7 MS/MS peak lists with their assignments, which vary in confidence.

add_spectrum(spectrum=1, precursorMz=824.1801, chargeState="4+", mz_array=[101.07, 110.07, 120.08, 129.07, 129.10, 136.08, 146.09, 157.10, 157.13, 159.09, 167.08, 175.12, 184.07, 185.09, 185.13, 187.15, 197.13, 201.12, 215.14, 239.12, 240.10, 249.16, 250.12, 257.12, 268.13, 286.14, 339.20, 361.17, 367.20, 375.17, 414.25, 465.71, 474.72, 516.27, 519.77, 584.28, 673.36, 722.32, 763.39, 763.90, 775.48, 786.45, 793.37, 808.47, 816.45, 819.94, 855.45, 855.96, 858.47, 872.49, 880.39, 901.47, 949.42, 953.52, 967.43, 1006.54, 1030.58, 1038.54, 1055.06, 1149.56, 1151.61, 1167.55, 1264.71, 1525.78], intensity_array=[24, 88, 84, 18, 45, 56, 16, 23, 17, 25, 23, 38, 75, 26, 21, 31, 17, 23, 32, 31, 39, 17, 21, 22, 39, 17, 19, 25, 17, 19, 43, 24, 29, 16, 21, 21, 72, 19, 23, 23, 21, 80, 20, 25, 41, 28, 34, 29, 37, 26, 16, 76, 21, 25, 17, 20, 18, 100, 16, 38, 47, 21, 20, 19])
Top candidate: QQFPTHASSLSPSTLALTC(cam)LLHDIGTTPAAR at M+2
Confidence: highly likely
Intensity explained: 66%
Protein match: Cyanamide hydratase (NCU04466, Q7RYE1)
What each peak is: 1038.54 is y10, 110.07 is imm. H, 120.08 is imm. F, 786.45 is y8, 901.47 is y9, 673.36 is y7, 1151.61 is y11, 414.25 is y4, 240.10 is b2-NH3, 268.13 is int. PST-H2O, 175.12 is y1, 855.45 is y16++, 215.14 is int. TL, 239.12 is b2-H2O, 187.15 is int. TL-CO, 819.94 is y15++, 185.09 is int. SP, 361.17 is b6-H2O++, 953.52 is y18-H2O++, 101.07 is a1, 157.10 is int. SP-CO, 167.08 is int. SP-H2O, 763.39 is y14++, 201.12 is int. SL, 257.12 is b2, 519.77 is y10++, 584.28 is b5-H2O, 1167.55 is b11-NH3, 185.13 is int. LA, 793.37 is b7-NH3, 1264.71 is y12, 375.17 is int. LTC(cam), 1525.78 is y14, 722.32 is b6-NH3, 157.13 is int. LA-CO, 967.43 is b9-NH3, 286.14 is int. PST, 197.13 is int. TL-H2O, 880.39 is b8-NH3

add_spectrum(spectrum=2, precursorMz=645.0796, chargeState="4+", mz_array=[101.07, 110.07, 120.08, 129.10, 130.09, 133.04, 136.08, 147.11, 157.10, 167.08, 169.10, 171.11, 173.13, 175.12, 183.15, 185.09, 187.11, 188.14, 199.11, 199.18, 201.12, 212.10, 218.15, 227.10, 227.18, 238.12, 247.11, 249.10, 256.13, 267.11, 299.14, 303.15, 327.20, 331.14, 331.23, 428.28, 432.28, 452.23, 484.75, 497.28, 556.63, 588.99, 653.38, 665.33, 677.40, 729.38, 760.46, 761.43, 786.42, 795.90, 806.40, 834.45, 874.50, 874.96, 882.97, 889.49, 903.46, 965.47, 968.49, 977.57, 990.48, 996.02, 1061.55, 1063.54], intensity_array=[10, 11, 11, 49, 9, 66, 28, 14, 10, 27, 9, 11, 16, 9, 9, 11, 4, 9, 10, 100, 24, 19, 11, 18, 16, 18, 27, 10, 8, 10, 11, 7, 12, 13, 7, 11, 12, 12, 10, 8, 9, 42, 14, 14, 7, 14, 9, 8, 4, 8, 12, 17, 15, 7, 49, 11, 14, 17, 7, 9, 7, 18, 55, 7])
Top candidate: LGC(cam)PSAPEPPIKVFDEADRPQPR at M+1
Confidence: almost certain
Intensity explained: 35%
Protein match: Aspartate-semialdehyde dehydrogenase (hom-1, Q7SF95)
What each peak is: 133.04 is imm. C(cam), 882.97 is y15++, 588.99 is y15+++, 996.02 is y17++, 238.12 is int. PSA-H2O, 834.45 is y14++, 729.38 is y12++, 653.38 is y5, 665.33 is y11++, 331.14 is b3, 327.20 is y5++, 171.11 is b2, 120.08 is imm. F, 101.07 is imm. Q, 484.75 is y8++, 556.63 is y14+++, 175.12 is y1, 256.13 is int. PSA, 497.28 is y4, 795.90 is b15-H2O++, 303.15 is a3, 968.49 is y8

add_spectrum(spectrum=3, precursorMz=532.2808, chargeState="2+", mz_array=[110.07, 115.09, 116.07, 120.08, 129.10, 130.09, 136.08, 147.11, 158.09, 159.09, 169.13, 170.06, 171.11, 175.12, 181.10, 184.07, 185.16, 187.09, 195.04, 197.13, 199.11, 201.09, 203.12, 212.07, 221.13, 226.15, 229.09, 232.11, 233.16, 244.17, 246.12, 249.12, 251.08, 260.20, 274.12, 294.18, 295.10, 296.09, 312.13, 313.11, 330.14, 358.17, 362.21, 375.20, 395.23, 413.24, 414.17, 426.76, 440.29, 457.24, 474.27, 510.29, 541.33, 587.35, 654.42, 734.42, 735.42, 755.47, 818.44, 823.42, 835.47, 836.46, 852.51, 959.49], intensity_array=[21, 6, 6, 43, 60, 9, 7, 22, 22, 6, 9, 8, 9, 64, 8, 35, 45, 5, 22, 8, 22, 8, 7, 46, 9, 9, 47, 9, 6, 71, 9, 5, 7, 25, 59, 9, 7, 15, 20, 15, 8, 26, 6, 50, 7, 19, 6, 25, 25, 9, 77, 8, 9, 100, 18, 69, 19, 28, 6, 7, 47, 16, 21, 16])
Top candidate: NNTFLVGE(me)R
Confidence: highly likely
Intensity explained: 49%
Protein match: Elongation factor 1-gamma (NCU03826, Q7S7R7)
What each peak is: 587.35 is y5, 474.27 is y4, 734.42 is y6, 175.12 is y1, 375.20 is y3, 835.47 is y7, 229.09 is b2, 212.07 is b2-NH3, 120.08 is imm. F, 358.17 is y3-NH3, 158.09 is y1-NH3, 312.13 is b3-H2O, 413.24 is int. LVGE(me), 313.11 is b3-NH3, 221.13 is int. TF-CO, 457.24 is y4-NH3, 294.18 is y5++, 330.14 is b3, 201.09 is int. GE(me), 818.44 is y7-NH3, 362.21 is int. TFL, 249.12 is int. TF

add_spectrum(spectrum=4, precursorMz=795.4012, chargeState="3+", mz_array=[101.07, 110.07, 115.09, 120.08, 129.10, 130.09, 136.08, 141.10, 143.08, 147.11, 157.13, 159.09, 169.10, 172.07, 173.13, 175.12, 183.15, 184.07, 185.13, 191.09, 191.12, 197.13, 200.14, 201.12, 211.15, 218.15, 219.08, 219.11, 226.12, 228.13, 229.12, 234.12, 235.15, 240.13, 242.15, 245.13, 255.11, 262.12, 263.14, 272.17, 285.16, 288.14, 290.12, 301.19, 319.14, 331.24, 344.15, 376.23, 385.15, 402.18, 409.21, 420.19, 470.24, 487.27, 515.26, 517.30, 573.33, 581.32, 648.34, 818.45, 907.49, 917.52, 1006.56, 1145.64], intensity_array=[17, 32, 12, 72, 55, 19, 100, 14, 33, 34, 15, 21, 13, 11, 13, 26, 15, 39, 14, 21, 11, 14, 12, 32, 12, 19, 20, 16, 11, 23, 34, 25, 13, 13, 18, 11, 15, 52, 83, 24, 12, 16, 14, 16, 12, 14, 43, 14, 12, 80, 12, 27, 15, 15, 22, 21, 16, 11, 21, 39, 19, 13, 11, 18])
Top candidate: SMAANNIDLVYGGGTVGLMGEIAK at M+3
Confidence: more likely than not
Next best: SMAAN(deam)NIDLVYGGGTVGLMGEIAK at M+2 (less likely); SMAANN(deam)IDLVYGGGTVGLMGEIAK at M+2 (less likely)
Protein match: Lysine decarboxylase-like protein (NCU06711, Q1K6Y0)
What each peak is for the leading candidate: 136.08 is imm. Y, 129.10 is y1-H2O, 262.12 is a3, 818.45 is y8, 147.11 is y1, 201.12 is y2-NH3, 517.30 is y5, 648.34 is y6, 191.09 is a2, 219.08 is b2, 130.09 is y1-NH3, 218.15 is y2, 290.12 is b3, 376.23 is int. LVY, 331.24 is y3, 917.52 is y9, 200.14 is y2-H2O, 172.07 is int. GGG

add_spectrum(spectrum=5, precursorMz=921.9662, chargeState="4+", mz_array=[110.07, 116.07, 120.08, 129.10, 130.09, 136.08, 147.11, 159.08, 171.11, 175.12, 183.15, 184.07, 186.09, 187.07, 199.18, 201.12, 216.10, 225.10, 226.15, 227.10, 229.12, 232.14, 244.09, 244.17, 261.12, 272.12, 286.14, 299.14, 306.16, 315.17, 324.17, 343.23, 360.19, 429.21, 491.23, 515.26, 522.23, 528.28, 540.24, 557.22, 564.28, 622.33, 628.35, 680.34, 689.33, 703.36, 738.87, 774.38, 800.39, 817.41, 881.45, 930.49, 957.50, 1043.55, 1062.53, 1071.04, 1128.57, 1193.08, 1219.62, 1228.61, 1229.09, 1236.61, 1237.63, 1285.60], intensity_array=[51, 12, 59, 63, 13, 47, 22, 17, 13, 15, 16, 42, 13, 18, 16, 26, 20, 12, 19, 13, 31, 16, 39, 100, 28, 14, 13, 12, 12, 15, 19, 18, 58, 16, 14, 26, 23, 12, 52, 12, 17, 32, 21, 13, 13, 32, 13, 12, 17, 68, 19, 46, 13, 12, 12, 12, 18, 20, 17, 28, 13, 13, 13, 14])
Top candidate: VSHSEPPKEDLSAVALEHTIDEANALINGTSDVPK at M+1
Confidence: highly likely
Next best: VSHSEPPKEDLSAVALEHTIDEAN(deam)ALINGTSDVPK (less likely)
Intensity explained: 56%
Protein match: Branched-chain-amino-acid aminotransferase (NCU04292, Q1K779)
What each peak is for the leading candidate: 244.17 is y2, 817.41 is y8, 129.10 is y1-H2O, 540.24 is b5, 110.07 is imm. H, 930.49 is y9, 703.36 is y7, 229.12 is int. DL, 1228.61 is b23++, 201.12 is int. LS, 522.23 is b5-H2O, 147.11 is y1, 1193.08 is b22++, 324.17 is b3, 226.15 is y2-H2O, 1128.57 is b21++, 343.23 is y3, 800.39 is y8-NH3, 159.08 is int. SA, 1285.60 is b24++, 130.09 is y1-NH3, 738.87 is b14++, 186.09 is int. AN, 689.33 is b13++, 680.34 is b13-H2O++, 171.11 is int. AV, 227.10 is int. EP, 225.10 is int. SH, 1043.55 is y10, 1071.04 is b20++, 306.16 is b3-H2O, 774.38 is b15++, 1062.53 is b20-NH3++

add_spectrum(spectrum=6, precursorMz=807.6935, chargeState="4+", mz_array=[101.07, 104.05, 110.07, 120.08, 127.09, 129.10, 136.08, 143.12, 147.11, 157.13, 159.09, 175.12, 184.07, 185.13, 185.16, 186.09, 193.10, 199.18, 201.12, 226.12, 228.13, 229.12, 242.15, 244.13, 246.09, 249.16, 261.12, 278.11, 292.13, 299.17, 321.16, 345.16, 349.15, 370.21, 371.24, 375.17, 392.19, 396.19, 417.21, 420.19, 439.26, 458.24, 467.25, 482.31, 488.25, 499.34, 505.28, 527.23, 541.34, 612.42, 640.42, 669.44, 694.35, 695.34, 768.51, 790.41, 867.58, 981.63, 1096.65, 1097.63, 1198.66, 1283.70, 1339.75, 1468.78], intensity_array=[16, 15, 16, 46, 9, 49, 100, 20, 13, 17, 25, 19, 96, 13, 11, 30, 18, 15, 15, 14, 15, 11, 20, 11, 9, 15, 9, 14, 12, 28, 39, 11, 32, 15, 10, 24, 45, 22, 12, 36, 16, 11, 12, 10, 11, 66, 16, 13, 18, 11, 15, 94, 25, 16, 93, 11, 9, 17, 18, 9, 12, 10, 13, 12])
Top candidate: AGGYAIQGIGGMVLIDKIEGSVDNVVGLPVRK at M+2
Confidence: about even
Next best: AGGYAIQ(deam)GIGGMVLIDKIEGSVDNVVGLPVRK at M+1 (less likely); AGGYAIQGIGGMVLIDKIEGSVDN(deam)VVGLPVRK at M+1 (less likely)
Protein match: Uncharacterized protein (NCU03130, Q7SFW5)
What each peak is for the leading candidate: 136.08 is imm. Y, 669.44 is y6, 768.51 is y7, 499.34 is y4, 129.10 is y1-H2O, 392.19 is a5, 321.16 is a4, 420.19 is b5, 349.15 is b4, 186.09 is b3, 299.17 is int. IQG, 1096.65 is y10, 981.63 is y9, 101.07 is a2, 228.13 is int. GIG, 370.21 is int. AIQG, 104.05 is imm. M, 226.12 is int. GSV-H2O, 278.11 is int. GGY, 147.11 is y1, 292.13 is int. GYA, 345.16 is int. GGMV, 244.13 is int. GSV, 612.42 is y5, 482.31 is y4-NH3, 867.58 is y8, 246.09 is int. GGM

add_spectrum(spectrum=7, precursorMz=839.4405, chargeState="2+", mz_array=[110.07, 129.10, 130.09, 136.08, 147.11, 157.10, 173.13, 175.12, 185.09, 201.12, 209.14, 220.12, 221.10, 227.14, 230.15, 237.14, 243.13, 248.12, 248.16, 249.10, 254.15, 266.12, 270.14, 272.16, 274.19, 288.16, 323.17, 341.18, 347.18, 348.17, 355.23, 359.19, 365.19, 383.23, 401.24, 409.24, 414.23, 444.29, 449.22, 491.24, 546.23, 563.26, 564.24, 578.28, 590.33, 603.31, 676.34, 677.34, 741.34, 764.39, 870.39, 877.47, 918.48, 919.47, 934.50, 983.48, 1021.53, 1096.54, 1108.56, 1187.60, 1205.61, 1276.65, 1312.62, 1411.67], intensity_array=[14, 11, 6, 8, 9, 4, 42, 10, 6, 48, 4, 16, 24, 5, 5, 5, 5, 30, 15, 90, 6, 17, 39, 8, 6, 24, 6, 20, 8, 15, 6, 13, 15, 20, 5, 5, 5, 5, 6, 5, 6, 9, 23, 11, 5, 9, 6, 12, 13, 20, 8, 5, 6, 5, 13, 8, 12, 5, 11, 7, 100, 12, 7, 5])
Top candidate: SISLAPSSGLSSSVQTR at M+1
Confidence: almost certain
Intensity explained: 45%
Protein match: F-box domain-containing protein (NCU07746, Q7S1T2)
What each peak is: 1205.61 is y12, 201.12 is b2, 173.13 is a2, 270.14 is b3-H2O, 288.16 is b3, 383.23 is b4-H2O, 764.39 is y7, 934.50 is y9, 1276.65 is y13, 1021.53 is y10, 1108.56 is y11, 175.12 is y1, 603.31 is y12++, 272.16 is int. SLA, 1187.60 is y12-H2O, 185.09 is int. PS, 254.15 is int. SLA-H2O, 877.47 is y8, 401.24 is b4, 590.33 is y5, 157.10 is int. PS-CO

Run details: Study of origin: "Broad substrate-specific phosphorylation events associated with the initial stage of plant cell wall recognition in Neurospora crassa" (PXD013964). The biological source of the sample is Neurospora crassa. Sample conditions: strain: FGSC 2489; genotype: wild type; medium: Vogel's salts, pre-grown on 2% sucrose; treatment: D-galacturonic acid + L-rhamnose; dose: 1 mM each; time: 2 minute. Proteins were digested with trypsin. The mass spectrometer used for acquisition was Q Exactive.